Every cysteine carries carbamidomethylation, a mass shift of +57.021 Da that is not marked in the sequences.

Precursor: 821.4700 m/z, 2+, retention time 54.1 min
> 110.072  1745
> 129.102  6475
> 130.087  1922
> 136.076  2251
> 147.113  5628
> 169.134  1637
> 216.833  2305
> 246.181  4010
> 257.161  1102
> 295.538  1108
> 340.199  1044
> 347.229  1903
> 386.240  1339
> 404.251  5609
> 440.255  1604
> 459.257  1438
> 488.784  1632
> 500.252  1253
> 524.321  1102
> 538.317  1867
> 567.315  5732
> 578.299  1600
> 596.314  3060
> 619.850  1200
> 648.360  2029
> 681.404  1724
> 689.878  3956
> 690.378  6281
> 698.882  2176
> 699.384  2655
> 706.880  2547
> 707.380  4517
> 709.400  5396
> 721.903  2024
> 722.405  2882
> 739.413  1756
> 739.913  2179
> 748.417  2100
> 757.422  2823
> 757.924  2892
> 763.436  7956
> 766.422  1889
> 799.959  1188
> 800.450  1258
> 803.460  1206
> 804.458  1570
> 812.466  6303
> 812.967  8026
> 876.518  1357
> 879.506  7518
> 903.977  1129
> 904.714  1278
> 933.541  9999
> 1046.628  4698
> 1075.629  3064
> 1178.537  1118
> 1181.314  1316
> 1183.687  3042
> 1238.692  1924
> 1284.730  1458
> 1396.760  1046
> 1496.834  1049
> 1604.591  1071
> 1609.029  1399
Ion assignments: y(9)+ at 933.541 | prec-H2O++ M+1 at 812.967 | y(7)+ at 763.436 | b(9)+ at 879.506 | y(1)-H2O+ at 129.102 | prec-H2O++ at 812.466 | b(14)-H2O++ M+1 at 690.378 | y(5)+ at 567.315 | y(1)+ at 147.113 | y(4)+ at 404.251 | b(7)+ at 709.400 | y(10)+ at 1046.628 | y(2)+ at 246.181 | b(14)-H2O++ at 689.878 | b(11)+ at 1075.629 | b(6)+ at 596.314 | y(11)+ at 1183.687 | y(15)++ M+1 at 757.924 | y(14)++ M+1 at 722.405 | y(15)++ at 757.422 | b(14)++ M+1 at 699.384 | imm. Y at 136.076 | b(15)-H2O++ M+1 at 739.913 | b(14)++ at 698.882 | b(15)++ at 748.417 | b(13)++ at 648.360 | y(14)++ at 721.903 | b(12)+ at 1238.692 | y(1)-NH3+ at 130.087 | y(3)+ at 347.229 | b(8)+ at 766.422 | b(11)++ at 538.317 | b(15)-H2O++ at 739.413 | imm. H at 110.072 | a(7)+ at 681.404 | b(10)++ at 488.784 | b(9)++ at 440.255 | b(6)-H2O+ at 578.299 | y(12)+ at 1284.730 | b(5)+ at 459.257 | y(8)+ at 876.518 | y(4)-H2O+ at 386.240 | b(12)++ at 619.850 | b(3)+ at 257.161 | b(14)+ at 1396.760 | b(4)-H2O+ at 340.199
Assignment: KAGTTHLGLPVYGTVK
Estimated confidence: firm, 99%
Mass error: +0.3 ppm | Cleavages seen: 15 of 15 | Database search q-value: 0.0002 | Observed mass: 1640.925 Da

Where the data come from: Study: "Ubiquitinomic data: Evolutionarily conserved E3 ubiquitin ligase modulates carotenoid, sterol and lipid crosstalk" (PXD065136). The sample was prepared from Phaffia rhodozyma. The study asks how the E3 ubiquitin ligase PTR1 regulates carotenoid, sterol and lipid metabolism in the astaxanthin-producing yeast Xanthophyllomyces dendrorhous. Ubiquitinated peptides from wild-type strain CBS 6938 cells were compared with those from a PTR1-disrupted mutant. Sample details: strain: CBS 6938; genotype: wild type; material: cells; time: 12 h culture; extract: K-ε-GG ubiquitin remnant peptide enrichment. The proteins underwent trypsin digestion. Fragmentation was carried out by HCD, with Q Exactive HF-X as the instrument.